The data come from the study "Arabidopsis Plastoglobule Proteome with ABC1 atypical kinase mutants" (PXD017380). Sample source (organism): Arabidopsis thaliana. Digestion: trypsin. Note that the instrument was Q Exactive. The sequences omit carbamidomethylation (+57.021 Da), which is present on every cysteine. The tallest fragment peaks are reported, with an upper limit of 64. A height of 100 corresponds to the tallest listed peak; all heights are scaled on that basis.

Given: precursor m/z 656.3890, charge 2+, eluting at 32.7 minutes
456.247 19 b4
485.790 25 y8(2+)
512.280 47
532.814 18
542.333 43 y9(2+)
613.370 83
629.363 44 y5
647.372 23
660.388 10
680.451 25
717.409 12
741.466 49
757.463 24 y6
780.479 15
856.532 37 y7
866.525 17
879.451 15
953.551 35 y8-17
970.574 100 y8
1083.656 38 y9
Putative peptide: DIINVKP(ox)LIDR 60%; something else 40%
Observed mass: 1310.763 Da